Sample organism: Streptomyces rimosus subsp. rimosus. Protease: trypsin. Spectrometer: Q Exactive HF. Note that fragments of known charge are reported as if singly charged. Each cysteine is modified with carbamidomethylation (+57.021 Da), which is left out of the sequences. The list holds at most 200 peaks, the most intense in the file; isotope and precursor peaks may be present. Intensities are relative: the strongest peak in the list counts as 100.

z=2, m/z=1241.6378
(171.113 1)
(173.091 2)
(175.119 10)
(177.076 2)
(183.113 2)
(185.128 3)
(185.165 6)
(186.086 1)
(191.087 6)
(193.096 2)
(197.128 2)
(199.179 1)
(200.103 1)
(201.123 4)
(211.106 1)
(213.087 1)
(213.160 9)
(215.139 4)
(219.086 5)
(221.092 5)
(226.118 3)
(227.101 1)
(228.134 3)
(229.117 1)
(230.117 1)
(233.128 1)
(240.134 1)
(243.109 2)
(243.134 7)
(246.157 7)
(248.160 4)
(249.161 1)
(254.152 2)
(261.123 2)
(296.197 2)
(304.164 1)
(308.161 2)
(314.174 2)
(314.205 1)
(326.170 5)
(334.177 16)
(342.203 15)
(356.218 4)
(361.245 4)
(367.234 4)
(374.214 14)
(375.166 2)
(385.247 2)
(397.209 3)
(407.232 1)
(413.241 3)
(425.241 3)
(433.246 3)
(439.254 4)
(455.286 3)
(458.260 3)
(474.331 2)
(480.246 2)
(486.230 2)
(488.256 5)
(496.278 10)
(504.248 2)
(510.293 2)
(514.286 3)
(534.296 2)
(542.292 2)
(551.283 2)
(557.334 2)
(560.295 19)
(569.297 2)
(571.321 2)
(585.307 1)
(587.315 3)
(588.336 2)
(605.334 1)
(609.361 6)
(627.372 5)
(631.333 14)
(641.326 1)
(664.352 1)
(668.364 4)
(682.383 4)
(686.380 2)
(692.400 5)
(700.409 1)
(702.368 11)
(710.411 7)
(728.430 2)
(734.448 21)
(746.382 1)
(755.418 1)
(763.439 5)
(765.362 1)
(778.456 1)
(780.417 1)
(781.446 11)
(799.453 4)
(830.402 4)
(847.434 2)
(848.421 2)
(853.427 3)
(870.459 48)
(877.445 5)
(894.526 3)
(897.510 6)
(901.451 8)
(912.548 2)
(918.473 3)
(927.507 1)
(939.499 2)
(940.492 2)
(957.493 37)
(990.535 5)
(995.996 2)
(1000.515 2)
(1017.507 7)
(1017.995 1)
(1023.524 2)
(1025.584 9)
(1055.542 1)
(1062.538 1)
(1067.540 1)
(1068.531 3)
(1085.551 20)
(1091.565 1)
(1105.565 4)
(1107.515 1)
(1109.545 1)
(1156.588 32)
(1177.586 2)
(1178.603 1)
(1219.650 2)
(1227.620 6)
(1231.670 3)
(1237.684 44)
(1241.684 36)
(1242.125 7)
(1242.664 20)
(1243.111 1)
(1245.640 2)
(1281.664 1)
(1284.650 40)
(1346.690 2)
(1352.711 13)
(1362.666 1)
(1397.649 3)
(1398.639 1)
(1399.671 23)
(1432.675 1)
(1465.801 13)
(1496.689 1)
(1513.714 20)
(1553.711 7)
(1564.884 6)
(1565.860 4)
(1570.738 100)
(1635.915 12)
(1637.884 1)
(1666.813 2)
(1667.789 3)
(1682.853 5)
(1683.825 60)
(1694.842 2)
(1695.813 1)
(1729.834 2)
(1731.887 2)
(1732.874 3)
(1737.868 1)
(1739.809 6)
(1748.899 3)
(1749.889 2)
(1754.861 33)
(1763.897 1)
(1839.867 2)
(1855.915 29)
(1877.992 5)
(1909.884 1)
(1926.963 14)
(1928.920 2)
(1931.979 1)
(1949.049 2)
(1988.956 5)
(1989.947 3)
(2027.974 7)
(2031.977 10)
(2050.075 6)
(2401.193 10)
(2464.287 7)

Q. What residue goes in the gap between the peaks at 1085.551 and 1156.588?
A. That is a gap of 71.037, so it matches alanine (A) (residue mass 71.037).

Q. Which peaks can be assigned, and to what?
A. y1 175.119; y2 246.157; y3 374.214; y4 560.295; y5 631.333; y6 702.368; y8 870.459; y9 957.493; y10 1085.551; y11 1156.588; y12 1227.620; y13 1284.650; y14 1399.671; y15 1513.714; y16 1570.738; y17 1683.825; y18 1754.861; y19 1855.915; y20 1926.963; b2 213.160; b3 342.203; b4 455.286; b6 627.372; b8 799.453; b9 912.548; y8-NH3 853.427; y10-H2O 1067.540; y10-NH3 1068.531; y15-NH3 1496.689; y16-NH3 1553.711; y22-NH3^2 1062.538; b6-H2O 609.361; b7-H2O 710.411; b8-H2O 781.446; b9-H2O 894.526; b19-NH3 1763.897; a2 185.165; a3 314.205; int. LG 171.113; int. TA 173.091; int. AL 185.128; int. LT-H2O 197.128; int. AQ 200.103; int. LT 215.139; int. PAA 240.134; int. LE 243.134; int. LEL 356.218

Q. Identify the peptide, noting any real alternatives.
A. VLELTATALGNDGAAQSPAAAWQAR
Match confidence: 0.99

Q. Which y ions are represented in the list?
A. y1, y2, y3, y4, y5, y6, y8, y9, y10, y11, y12, y13, y14, y15, y16, y17, y18, y19 and y20.

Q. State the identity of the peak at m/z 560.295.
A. At m/z 560.295 the ion is y4, which denotes the last 4 residues (WQAR), charge 1+.

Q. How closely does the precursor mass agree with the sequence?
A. From the calculated m/z, 1241.6379, an error of -0.1 ppm follows.